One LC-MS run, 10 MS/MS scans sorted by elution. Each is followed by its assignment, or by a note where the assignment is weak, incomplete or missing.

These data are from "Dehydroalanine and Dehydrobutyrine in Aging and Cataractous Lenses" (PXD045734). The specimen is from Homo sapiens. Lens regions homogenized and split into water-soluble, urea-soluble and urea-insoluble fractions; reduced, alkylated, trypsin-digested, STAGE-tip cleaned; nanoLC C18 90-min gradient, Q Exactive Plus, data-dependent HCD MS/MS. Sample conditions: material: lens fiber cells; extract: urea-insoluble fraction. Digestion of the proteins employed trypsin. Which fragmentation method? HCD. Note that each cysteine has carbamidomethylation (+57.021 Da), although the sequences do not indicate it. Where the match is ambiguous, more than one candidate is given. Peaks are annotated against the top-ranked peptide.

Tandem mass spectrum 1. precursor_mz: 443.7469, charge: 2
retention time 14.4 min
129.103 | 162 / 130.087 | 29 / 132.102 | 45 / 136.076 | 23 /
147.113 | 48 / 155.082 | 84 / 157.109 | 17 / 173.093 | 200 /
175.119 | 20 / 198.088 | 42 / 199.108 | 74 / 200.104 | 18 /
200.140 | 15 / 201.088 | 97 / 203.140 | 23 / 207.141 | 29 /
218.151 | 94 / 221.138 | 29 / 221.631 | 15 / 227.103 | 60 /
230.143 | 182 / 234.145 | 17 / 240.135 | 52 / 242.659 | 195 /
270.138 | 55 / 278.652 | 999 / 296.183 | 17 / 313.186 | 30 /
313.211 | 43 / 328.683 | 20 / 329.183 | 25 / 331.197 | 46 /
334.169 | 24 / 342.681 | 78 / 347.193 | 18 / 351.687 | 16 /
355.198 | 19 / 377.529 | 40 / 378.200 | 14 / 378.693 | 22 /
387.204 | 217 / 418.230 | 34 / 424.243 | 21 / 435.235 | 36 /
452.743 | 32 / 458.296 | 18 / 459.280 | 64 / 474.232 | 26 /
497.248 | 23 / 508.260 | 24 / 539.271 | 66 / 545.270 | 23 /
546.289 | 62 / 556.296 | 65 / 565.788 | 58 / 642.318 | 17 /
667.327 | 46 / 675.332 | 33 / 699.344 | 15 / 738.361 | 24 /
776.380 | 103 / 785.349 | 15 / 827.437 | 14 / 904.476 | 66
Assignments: 278.652 b4²⁺, 342.681 b5²⁺, 539.271 b4-NH3, 556.296 b4, 270.138 b4-NH3²⁺, 331.197 y3, 667.327 b5-NH3, 132.102 y1, 313.211 b2, 435.235 precursor-NH3²⁺, 313.186 y3-H2O, 738.361 b6-NH3, 334.169 b5-NH3²⁺, 203.140 y2, 424.243 b3-NH3, 296.183 b2-NH3, 378.200 b6²⁺
Candidate: RRQDQAI - 35% or something unlisted - 65%
Neutral mass: 885.479 Da
Likely co-fragmented peptide: AEPEKTEGAAEAK/3 at m/z 444.22, with 147.113 y1, 201.088 b2, 218.151 y2, 347.193 y3, 418.230 y4, 546.289 y6, 675.332 y7, 776.380 y8, 904.476 y9

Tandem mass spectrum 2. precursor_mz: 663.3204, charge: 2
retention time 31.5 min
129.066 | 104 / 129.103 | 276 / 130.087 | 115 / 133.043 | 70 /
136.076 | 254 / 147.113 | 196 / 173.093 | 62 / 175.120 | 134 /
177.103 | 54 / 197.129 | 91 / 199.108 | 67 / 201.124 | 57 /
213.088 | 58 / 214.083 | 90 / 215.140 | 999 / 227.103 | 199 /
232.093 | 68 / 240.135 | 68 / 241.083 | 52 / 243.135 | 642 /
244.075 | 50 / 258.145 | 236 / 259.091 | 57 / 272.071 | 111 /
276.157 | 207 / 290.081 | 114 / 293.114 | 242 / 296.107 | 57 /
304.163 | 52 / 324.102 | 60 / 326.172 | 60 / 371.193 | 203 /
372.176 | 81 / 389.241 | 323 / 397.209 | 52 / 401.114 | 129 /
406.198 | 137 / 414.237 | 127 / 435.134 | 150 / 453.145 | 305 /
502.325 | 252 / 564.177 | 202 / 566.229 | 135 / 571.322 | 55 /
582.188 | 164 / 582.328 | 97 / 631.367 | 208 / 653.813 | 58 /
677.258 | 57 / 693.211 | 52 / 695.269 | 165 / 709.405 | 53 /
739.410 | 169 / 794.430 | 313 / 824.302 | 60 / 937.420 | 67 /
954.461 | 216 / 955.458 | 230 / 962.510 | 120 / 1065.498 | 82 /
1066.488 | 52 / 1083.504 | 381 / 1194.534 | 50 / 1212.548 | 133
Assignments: 215.140 a2, 243.135 b2, 1083.504 y8, 389.241 y3, 794.430 y6, 453.145 internal ECY, 129.103 y1-H2O, 136.076 immonium Y, 502.325 y4, 293.114 internal YE, 258.145 y2-H2O, 955.458 y7 M+1, 954.461 y7, 631.367 y5, 276.157 y2, 147.113 y1, 695.269 b5, 582.188 internal EECY, 435.134 internal ECY-H2O, 406.198 internal YEI, 566.229 internal CYEI, 1212.548 y9, 130.087 y1-NH3, 290.081 internal EC, 272.071 internal EC-H2O, 1065.498 y8-H2O, 372.176 b3, 133.043 immonium C(cam), 324.102 internal CY, 296.107 internal CY-CO, 677.258 b5-H2O, 259.091 internal EE, 241.083 internal EE-H2O, 1194.534 y9-H2O
Candidate: LEECYEIIEK - 99%
PTMs: only the fixed ones; Formula: C58H92N12O21S; Calculated monoisotopic mass: 1324.6221 Da; Neutral mass: 1324.626 Da

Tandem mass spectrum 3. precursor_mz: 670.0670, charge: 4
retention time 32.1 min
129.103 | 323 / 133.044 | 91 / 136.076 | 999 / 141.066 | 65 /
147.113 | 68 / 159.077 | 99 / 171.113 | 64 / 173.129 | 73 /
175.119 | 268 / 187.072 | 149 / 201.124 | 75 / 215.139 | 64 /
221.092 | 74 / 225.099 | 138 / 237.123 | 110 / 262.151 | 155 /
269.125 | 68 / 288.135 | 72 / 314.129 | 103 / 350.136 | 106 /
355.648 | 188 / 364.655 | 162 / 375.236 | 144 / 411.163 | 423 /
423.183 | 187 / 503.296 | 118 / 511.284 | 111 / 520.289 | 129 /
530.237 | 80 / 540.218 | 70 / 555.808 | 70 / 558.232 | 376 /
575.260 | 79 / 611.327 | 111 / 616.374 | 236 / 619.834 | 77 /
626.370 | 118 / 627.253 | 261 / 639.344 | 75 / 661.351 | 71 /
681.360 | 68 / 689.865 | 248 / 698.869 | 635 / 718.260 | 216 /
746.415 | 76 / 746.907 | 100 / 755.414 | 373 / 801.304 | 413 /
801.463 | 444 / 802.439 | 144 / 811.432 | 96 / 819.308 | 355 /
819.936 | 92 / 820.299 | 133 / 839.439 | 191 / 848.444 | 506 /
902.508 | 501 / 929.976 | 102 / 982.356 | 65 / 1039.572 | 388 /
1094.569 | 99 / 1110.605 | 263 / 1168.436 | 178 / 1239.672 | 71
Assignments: 136.076 immonium Y, 698.869 y13²⁺, 848.444 y16²⁺, 902.508 y8, 801.463 y7, 411.163 b4, 801.304 b7-H2O, 1039.572 y9, 558.232 b5, 755.414 y14²⁺, 819.308 b7, 175.119 y1, 1110.605 y10, 689.865 y13-H2O²⁺, 616.374 y5, 718.260 b6, 839.439 y16-H2O²⁺, 1168.436 b10, 187.072 internal GE, 375.236 y3, 225.099 b2, 520.289 y9²⁺, 503.296 y4, 611.327 y11-NH3²⁺, 511.284 y9-H2O²⁺, 350.136 internal YGE, 929.976 y17²⁺, 746.907 y14-NH3²⁺, 159.077 internal GT, 811.432 y15-NH3²⁺, 819.936 y15²⁺, 133.044 immonium C(cam), 530.237 a5, 619.834 y11²⁺, 746.415 y14-H2O²⁺, 201.124 internal SI, 221.092 internal YG, 173.129 internal SI-CO, 661.351 y12-H2O²⁺, 555.808 y10²⁺, 540.218 b5-H2O, 141.066 internal GT-H2O, 171.113 internal LG
Candidate: HSGEFCTYGELGTQAHTGQLQSIR - 99%
PTMs: only the fixed ones; Formula: C113H173N35O39S; Calculated monoisotopic mass: 2676.2351 Da; Neutral mass: 2676.239 Da

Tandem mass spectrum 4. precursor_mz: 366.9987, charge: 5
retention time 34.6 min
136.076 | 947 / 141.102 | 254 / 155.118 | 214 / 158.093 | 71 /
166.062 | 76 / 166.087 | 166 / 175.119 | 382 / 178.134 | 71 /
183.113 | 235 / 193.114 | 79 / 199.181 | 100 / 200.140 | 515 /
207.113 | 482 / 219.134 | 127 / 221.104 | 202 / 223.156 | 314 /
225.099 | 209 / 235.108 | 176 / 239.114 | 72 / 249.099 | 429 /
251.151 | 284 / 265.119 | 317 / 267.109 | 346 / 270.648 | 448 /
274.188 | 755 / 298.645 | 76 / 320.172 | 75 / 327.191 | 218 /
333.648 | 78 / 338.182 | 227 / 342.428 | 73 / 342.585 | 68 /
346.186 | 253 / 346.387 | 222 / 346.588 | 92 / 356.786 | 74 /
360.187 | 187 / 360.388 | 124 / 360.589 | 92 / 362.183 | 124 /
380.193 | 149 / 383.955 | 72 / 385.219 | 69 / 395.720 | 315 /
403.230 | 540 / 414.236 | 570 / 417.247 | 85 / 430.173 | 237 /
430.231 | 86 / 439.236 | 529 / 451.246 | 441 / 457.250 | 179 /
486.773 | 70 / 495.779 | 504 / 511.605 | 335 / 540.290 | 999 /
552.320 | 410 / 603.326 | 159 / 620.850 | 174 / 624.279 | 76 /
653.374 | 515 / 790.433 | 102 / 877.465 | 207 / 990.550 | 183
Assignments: 540.290 y4, 136.076 immonium Y, 274.188 y2, 414.236 y10³⁺, 403.230 y3, 439.236 y7²⁺, 200.140 a2, 653.374 y5, 495.779 y8²⁺, 207.113 internal AY-CO, 270.648 y4²⁺, 249.099 internal EH-H2O, 552.320 y9²⁺, 175.119 y1, 267.109 internal EH, 511.605 y12³⁺, 395.720 y6²⁺, 223.156 internal HI-CO, 251.151 internal HI, 430.173 internal YEH, 338.182 internal LSH, 327.191 y5²⁺, 225.099 internal SH, 877.465 y7, 990.550 y8, 457.250 y11³⁺, 235.108 internal AY, 620.850 y10²⁺, 380.193 internal EHI, 362.183 internal EHI-H2O, 790.433 y6, 430.231 y7-H2O²⁺, 193.114 y3-H2O²⁺, 320.172 internal LSH-H2O, 239.114 internal EH-CO, 158.093 y1-NH3, 486.773 y8-H2O²⁺, 385.219 y3-H2O
Candidate: NIAYEHILSHLHEVR - 99%
PTMs: none; Formula: C82H127N25O23; Calculated monoisotopic mass: 1829.9537 Da; Neutral mass: 1829.957 Da

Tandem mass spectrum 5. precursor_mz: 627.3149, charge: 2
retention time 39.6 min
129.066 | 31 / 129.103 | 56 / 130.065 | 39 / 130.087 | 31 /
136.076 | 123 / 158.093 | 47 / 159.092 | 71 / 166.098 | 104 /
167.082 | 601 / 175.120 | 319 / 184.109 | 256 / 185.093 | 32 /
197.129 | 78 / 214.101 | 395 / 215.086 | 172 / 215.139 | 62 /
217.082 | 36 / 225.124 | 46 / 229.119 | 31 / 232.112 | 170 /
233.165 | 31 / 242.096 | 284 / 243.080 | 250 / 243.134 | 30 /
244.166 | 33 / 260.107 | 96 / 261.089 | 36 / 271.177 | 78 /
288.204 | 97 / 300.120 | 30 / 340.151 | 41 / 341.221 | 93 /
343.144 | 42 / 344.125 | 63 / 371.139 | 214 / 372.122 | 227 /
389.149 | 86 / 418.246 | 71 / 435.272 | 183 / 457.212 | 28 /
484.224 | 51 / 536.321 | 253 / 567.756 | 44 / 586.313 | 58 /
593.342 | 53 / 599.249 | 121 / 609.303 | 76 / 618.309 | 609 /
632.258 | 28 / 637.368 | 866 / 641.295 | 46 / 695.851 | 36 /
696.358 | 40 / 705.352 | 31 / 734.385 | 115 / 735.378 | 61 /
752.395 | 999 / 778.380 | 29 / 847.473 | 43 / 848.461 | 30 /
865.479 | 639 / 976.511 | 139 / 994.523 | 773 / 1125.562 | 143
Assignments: 752.395 y6, 637.368 y5, 994.523 y8, 865.479 y7, 618.309 precursor-H2O²⁺, 175.120 y1, 242.096 b2-H2O, 536.321 y4, 243.080 b2-NH3, 372.122 b3-NH3, 371.139 b3-H2O, 435.272 y3, 232.112 a2, 1125.562 y9, 976.511 y8-H2O, 599.249 b5-H2O, 734.385 y6-H2O, 288.204 y2, 260.107 b2, 389.149 b3, 271.177 y2-NH3, 418.246 y3-NH3, 215.139 internal EL-CO, 484.224 b4-H2O, 158.093 y1-NH3, 225.124 internal EL-H2O, 847.473 y7-H2O, 261.089 internal ME, 217.082 internal DT, 229.119 internal LD, 243.134 internal EL, 848.461 y7-NH3
Candidate: QMELDTTFLR - 99%
PTMs: none; Formula: C54H88N14O18S; Calculated monoisotopic mass: 1252.6122 Da; Neutral mass: 1252.615 Da

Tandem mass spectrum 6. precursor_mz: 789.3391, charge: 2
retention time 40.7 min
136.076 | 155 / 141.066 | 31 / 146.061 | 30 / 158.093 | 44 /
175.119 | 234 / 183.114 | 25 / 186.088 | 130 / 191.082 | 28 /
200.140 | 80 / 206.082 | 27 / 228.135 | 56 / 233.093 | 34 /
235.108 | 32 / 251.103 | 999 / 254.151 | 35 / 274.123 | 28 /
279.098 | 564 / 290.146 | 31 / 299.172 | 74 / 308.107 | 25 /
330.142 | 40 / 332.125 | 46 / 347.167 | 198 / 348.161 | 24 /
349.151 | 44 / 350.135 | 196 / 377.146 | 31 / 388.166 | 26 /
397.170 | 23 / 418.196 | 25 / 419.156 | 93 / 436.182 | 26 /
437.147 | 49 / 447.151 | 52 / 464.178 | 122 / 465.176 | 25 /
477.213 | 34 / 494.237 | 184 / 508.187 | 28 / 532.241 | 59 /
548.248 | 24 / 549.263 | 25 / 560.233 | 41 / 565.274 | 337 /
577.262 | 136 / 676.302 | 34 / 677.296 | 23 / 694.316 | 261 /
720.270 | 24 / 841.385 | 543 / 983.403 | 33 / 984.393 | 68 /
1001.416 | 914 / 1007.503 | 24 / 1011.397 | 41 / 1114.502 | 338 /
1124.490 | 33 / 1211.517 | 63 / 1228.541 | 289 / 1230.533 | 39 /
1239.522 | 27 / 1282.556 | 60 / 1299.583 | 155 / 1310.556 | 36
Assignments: 251.103 a2, 1001.416 y8, 279.098 b2, 841.385 y7, 1114.502 y9, 565.274 y5, 1228.541 y10, 694.316 y6, 175.119 y1, 347.167 y3, 350.135 b3, 494.237 y4, 1299.583 y11, 136.076 immonium Y, 577.262 b5, 186.088 internal AN, 464.178 b4, 200.140 internal NL-CO, 299.172 internal ANL, 984.393 y8-NH3, 1211.517 y10-NH3, 1282.556 y11-NH3, 228.135 internal NL, 447.151 b4-NH3, 437.147 internal CFE, 332.125 b3-H2O, 158.093 y1-NH3, 349.151 internal YAN, 560.233 b5-NH3, 330.142 y3-NH3, 477.213 y4-NH3, 676.302 y6-H2O, 983.403 y8-H2O, 235.108 internal YA, 290.146 y2, 508.187 internal CFEA, 274.123 internal LC, 388.166 internal NLC, 436.182 a4, 308.107 internal CF, 720.270 b6-NH3, 548.248 y5-NH3, 677.296 y6-NH3
Candidate: DYANLCFEAFGDR - 99%
PTMs: only the fixed ones; Formula: C69H96N18O23S; Calculated monoisotopic mass: 1576.6616 Da; Neutral mass: 1576.664 Da

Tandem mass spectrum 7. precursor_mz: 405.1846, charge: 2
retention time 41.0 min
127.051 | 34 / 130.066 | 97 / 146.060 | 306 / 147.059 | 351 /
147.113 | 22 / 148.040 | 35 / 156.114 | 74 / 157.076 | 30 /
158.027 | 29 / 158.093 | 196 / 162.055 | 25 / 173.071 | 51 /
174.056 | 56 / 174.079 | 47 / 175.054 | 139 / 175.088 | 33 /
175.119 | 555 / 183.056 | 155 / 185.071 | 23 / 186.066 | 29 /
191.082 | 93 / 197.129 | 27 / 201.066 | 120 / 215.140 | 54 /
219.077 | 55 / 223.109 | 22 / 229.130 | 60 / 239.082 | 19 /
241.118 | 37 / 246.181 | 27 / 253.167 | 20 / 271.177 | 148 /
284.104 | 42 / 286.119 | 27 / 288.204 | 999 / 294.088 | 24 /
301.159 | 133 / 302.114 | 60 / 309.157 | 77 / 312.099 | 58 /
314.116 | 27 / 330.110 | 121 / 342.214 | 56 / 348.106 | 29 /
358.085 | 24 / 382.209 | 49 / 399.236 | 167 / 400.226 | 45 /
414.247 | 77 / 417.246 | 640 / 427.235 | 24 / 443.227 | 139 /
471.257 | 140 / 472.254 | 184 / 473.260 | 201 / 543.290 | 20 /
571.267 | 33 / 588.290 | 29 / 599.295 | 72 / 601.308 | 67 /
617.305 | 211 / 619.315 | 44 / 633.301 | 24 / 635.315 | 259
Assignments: none
Candidate: no peptide assigned
Neutral mass: 808.355 Da

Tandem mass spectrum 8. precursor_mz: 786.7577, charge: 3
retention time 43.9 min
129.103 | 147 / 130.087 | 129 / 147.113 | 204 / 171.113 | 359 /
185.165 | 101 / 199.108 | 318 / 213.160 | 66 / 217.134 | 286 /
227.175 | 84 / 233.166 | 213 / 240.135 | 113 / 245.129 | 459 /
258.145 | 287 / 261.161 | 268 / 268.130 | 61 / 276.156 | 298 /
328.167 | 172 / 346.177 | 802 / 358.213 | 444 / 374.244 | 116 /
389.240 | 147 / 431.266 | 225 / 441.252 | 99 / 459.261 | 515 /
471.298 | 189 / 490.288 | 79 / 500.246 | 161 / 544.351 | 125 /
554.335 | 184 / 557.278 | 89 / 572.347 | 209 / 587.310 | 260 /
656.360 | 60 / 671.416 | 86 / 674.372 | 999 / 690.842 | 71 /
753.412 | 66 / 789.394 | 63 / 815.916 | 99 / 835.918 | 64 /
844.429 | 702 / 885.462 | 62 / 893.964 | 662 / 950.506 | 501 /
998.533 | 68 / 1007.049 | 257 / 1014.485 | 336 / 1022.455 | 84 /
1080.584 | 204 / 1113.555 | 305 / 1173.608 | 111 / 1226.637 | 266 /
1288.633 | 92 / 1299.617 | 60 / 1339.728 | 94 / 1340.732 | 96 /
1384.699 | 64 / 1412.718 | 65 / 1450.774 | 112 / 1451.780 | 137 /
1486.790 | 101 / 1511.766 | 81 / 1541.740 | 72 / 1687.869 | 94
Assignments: 674.372 y6, 346.177 b3, 844.429 y15²⁺, 893.964 y16²⁺, 459.261 b4, 950.506 y17²⁺, 245.129 internal PF, 358.213 internal PFL, 171.113 a2, 199.108 b2, 276.156 y2, 258.145 y2-H2O, 217.134 internal PF-CO, 261.161 internal FL, 587.310 y10²⁺, 1007.049 y18²⁺, 431.266 a4, 233.166 internal FL-CO, 572.347 b5, 1080.584 y19²⁺, 147.113 y1, 471.298 internal PFLL, 554.335 b5-H2O, 328.167 b3-H2O, 500.246 internal DLRD, 389.240 y3, 129.103 y1-H2O, 130.087 y1-NH3, 544.351 a5, 374.244 internal FLL, 1173.608 y10, 185.165 internal LV-CO, 815.916 y14²⁺, 441.252 b4-H2O, 1288.633 y11, 671.416 b6, 227.175 internal LL, 1511.766 y13-H2O, 490.288 y4, 998.533 y18-NH3²⁺, 213.160 internal LV, 1384.699 y12-NH3, 835.918 y15-NH3²⁺, 789.394 y7, 656.360 y6-H2O
Candidate: TPFLLVGTQIDLRDDPSTIEK - 99%
PTMs: none; Formula: C105H172N26O35; Calculated monoisotopic mass: 2357.2478 Da; Neutral mass: 2357.251 Da

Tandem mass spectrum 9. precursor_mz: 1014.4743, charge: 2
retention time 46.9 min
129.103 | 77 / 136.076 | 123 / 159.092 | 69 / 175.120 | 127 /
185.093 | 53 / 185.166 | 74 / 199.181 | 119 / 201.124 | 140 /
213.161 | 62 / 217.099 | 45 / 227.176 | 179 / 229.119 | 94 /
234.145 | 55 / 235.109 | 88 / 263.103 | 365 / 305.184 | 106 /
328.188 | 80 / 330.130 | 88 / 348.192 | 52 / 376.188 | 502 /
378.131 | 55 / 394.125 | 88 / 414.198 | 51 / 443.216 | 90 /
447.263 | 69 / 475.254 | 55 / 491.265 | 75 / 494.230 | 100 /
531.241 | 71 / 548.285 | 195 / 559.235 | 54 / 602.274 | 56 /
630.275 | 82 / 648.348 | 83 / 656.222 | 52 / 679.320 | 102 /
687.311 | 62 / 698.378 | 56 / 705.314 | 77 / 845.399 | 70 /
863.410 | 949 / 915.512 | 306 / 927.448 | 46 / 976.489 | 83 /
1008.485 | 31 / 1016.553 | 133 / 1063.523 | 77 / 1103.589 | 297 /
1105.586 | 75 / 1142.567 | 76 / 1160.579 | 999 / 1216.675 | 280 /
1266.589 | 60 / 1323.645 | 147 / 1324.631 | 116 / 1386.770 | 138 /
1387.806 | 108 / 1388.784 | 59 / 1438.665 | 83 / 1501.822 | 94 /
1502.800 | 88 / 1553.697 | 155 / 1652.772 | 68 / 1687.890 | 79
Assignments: 1160.579 y11, 863.410 y8, 376.188 b3, 263.103 b2, 548.285 y5, 1553.697 y14, 1323.645 y12, 201.124 internal SL, 136.076 immonium Y, 305.184 y3, 679.320 y6, 229.119 internal DL, 443.216 internal DLVD, 330.130 internal VDD, 235.109 a2, 394.125 internal DDY, 1438.665 y13, 976.489 y9, 630.275 internal PSMGWA, 328.188 internal DLV, 705.314 b6, 1063.523 y10, 129.103 y1-H2O, 1142.567 y11-H2O, 491.265 y4, 185.166 internal LV-CO, 845.399 y8-H2O, 447.263 a4, 159.092 immonium W, 1652.772 y15, 213.161 internal LV, 687.311 b6-H2O, 234.145 y2, 475.254 b4, 559.235 internal PSMGW, 185.093 internal PS, 348.192 a3
Candidate: FDLVDDYPSLPSMGWASK - 99%
PTMs: none; Formula: C93H134N20O29S; Calculated monoisotopic mass: 2026.9346 Da; Neutral mass: 2026.934 Da

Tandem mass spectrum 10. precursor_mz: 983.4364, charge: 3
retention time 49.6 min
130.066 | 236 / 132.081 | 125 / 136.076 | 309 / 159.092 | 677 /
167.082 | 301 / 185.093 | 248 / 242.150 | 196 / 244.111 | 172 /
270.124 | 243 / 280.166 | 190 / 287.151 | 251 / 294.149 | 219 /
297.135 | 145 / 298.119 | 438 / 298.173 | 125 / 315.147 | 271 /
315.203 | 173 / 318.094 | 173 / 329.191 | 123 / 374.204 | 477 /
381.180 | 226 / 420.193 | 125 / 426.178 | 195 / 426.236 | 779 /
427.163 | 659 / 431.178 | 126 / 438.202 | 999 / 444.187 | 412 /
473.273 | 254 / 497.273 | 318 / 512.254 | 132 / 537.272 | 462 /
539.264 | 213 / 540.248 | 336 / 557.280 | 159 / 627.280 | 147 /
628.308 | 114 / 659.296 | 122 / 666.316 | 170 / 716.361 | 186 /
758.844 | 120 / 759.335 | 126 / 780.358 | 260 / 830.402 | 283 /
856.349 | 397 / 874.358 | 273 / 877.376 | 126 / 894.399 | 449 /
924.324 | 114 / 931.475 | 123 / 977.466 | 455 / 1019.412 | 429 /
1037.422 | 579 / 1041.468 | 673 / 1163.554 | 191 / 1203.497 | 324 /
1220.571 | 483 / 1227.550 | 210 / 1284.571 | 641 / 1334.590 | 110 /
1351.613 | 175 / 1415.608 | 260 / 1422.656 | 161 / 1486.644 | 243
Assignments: 438.202 y4, 426.236 internal PSLQ, 159.092 immonium W, 1041.468 y9, 427.163 b3-NH3, 1284.571 y11, 1037.422 b8, 1220.571 y11-CH4SO, 374.204 y4-CH4SO, 537.272 y5, 977.466 y9-CH4SO, 894.399 y8, 298.119 b2-NH3, 1019.412 b8-H2O, 444.187 b3, 856.349 b7-H2O, 540.248 b4-NH3, 1203.497 b10-H2O, 497.273 internal PSLQA, 136.076 immonium Y, 167.082 internal PS-H2O, 830.402 y8-CH4SO, 874.358 b7, 315.147 b2, 780.358 y7, 1415.608 y12, 473.273 y5-CH4SO, 287.151 a2, 185.093 internal PS, 1486.644 y13, 381.180 y3, 294.149 y2, 539.264 b4-H2O, 1227.550 y10, 242.150 internal LQ, 426.178 b3-H2O, 1163.554 y10-CH4SO, 716.361 y7-CH4SO, 1351.613 y12-CH4SO, 318.094 internal SDD, 244.111 internal GW, 666.316 y6, 1422.656 y13-CH4SO, 627.280 b5-NH3, 297.135 b2-H2O, 877.376 y8-NH3, 431.178 internal ISDD, 759.335 b6, 420.193 y4-H2O, 1334.590 b11
Candidate: QWEISDDYPSLQAMGWFNNEVGSM(+15.99)K - 99%
PTMs: oxidation on M24; Formula: C130H186N32O43S2; Calculated monoisotopic mass: 2947.2793 Da; Neutral mass: 2947.287 Da